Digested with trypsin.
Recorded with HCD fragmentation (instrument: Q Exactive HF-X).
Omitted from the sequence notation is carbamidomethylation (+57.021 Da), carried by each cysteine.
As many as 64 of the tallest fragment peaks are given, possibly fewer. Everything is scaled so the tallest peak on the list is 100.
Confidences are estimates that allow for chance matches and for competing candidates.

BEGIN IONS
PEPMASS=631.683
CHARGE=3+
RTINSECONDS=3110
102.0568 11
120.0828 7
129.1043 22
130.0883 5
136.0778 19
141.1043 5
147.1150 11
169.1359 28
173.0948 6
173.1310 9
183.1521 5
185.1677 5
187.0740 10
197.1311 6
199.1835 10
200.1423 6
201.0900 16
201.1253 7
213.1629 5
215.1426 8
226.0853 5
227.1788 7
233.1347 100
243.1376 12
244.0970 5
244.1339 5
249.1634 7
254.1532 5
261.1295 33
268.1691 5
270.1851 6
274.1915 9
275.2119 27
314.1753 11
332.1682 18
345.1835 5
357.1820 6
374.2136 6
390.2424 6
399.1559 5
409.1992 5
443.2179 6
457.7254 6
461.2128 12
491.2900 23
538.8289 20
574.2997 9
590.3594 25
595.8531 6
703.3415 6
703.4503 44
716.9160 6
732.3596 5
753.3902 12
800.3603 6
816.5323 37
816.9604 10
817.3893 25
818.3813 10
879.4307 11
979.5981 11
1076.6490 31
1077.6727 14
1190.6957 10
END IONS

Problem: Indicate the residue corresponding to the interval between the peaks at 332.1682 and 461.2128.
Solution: The step is 129.0446; glutamate (E) has residue mass 129.0426 and matches it.

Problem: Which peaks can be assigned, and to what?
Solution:
ion	m/z
y1 +K	147.1150
y2 +K	275.2119
y3 +D	390.2424
y4 +T	491.2900
y5 +V	590.3594
y6 +L	703.4503
y7 +I	816.5323
y8 +Y	979.5981
y9 +P	1076.6490
y9^2+	538.8289
y10 +N	1190.6957
y10^2+	595.8531
y12^2+ +LE	716.9160
y14^2+ +AE	816.9604
b2 +M[+15.9949]I	261.1295
b3 +A	332.1682
b4 +E	461.2128
b5 +L	574.2997
b6 +E	703.3415
b7 +N	817.3893
y1-H2O	129.1043
y1-NH3	130.0883
b2-CH4SO	197.1311
b3-CH4SO	268.1691
b7-CH4SO	753.3902
b7-NH3	800.3603
a2	233.1347
int AE-CO	173.0948
int VT-CO	173.1310
int LV-CO	185.1677
int IL-CO	199.1835
int AE	201.0900
int VT	201.1253
int LV	213.1629
int EL-CO	215.1426
int EN-H2O	226.0853
int IL	227.1788
int EL	243.1376
int EN	244.0970
int DK	244.1339
int IAE	314.1753
int TDK	345.1835
int LEN	357.1820
int PYI	374.2136
int AELE	443.2179
imm(E)	102.0568
imm(Y)	136.0778

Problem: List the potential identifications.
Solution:
- M[+15.9949]IAELENPYILVTDKK, probability 0.99

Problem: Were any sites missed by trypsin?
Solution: Yes: after K15 (1 in all).

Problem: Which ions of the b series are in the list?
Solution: b2, b3, b4, b5, b6 and b7.

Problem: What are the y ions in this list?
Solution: y1, y2, y3, y4, y5, y6, y7, y8, y9, y10, y12 and y14.